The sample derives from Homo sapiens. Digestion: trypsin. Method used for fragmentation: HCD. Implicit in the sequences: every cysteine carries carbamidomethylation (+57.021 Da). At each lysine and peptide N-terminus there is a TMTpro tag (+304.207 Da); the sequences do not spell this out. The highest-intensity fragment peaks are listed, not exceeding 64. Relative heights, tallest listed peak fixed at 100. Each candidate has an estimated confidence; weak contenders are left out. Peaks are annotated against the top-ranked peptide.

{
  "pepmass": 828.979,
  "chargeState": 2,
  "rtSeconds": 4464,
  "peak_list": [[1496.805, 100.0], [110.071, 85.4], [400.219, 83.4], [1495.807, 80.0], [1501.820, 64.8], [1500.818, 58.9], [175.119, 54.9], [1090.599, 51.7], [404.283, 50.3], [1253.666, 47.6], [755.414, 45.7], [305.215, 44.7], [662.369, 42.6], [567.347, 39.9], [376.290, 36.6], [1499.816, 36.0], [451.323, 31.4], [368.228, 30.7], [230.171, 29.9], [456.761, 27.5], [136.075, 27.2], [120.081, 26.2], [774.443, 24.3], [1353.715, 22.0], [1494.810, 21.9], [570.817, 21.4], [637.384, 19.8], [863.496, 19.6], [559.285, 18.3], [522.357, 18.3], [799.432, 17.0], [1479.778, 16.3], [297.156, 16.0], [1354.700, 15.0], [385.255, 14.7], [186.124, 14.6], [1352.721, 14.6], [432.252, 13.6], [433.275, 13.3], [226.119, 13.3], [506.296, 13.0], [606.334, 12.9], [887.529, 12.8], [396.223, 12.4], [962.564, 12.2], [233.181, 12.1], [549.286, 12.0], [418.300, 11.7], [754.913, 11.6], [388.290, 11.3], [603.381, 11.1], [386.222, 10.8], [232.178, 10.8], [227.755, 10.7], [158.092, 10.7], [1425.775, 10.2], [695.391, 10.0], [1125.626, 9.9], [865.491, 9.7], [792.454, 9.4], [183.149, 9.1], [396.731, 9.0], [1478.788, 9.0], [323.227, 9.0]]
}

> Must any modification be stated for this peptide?
No modifications to list.

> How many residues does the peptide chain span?
It has 11 residues.

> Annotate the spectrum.
y1: 175.119
y3: 385.255
y5: 695.391
y7: 865.491
y9: 1090.599
y10: 1253.666
b1: 404.283
b2: 567.347
b4: 792.454
b5: 863.496
b6: 962.564
b7: 1125.626
y1-NH3: 158.092
y3-NH3: 368.228
b4-H2O: 774.443
b9-NH3: 1352.721
a1: 376.290
internal PQA: 297.156
internal PQAV: 396.223
internal PQAVY: 559.285
F immonium: 120.081
Y immonium: 136.075
intact tag: 305.215
b9-NH3 isotope: 1353.715

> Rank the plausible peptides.
VYPQAVYFPIR
Probability: 99%

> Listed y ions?
y1, y3, y5, y7, y9 and y10.

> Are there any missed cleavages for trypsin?
Missed cleavages: none.

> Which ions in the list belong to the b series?
b1, b2, b4, b5, b6 and b7.

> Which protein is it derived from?
Transformation/transcription domain-associated protein (TRRAP, Q9Y4A5), residues 3260 to 3270.